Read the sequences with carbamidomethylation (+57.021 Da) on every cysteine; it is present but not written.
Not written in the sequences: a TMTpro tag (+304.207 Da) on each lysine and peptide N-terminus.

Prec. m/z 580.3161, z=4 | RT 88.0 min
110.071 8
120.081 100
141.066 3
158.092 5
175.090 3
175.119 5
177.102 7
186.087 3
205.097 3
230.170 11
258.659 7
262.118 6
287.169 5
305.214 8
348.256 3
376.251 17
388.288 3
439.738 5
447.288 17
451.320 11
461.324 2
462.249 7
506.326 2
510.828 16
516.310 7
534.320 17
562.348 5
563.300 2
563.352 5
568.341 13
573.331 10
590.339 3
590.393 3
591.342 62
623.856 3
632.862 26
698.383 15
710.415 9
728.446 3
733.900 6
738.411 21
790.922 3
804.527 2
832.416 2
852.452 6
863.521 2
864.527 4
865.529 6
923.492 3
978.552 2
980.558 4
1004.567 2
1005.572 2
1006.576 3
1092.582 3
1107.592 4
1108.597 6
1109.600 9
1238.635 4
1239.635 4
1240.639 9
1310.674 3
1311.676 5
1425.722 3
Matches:
1. AASGFNAMEDAQTLRK 0.99
Formula: C87[13C]14H166N24[15N]4O31S
Error: +0.3 ppm
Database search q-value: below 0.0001
Protein: Annexin A4 (ANXA4, P09525)
Protein's organism: Homo sapiens
Order not shown by the fragments: A11-R15
Interpreted peaks:
m/z 120.08: immonium F
m/z 158.09: int(NA-CO)
m/z 177.10: int(GF-CO)
m/z 186.09: int(NA)
m/z 205.10: int(GF)
m/z 262.12: int(FN)
m/z 305.21: intact tag
m/z 348.26: a1+
m/z 376.25: b1+
m/z 447.29: b2+
m/z 451.32: y1+
m/z 506.33: a3+
m/z 510.83: y6++
m/z 516.31: b3-H2O+
m/z 534.32: b3+
m/z 568.34: y7++
m/z 573.33: b4-H2O+
m/z 590.39: y2-NH3+
m/z 591.34: b4+
m/z 623.86: y8-H2O++
m/z 632.86: y8++
m/z 698.38: y9++
m/z 710.42: a5+
m/z 733.90: y10++
m/z 738.41: b5+
m/z 790.92: y11++
m/z 804.53: y4-NH3+
m/z 852.45: b6+
m/z 923.49: b7+

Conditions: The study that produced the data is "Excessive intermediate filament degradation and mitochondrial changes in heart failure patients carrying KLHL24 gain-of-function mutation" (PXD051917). In terms of species, the sample is from Homo sapiens. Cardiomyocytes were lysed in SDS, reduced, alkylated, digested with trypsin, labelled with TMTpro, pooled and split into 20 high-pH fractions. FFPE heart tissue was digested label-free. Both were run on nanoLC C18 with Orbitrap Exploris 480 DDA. Digestion: trypsin. Spectra were acquired by HCD fragmentation; the instrument was Orbitrap Exploris 480.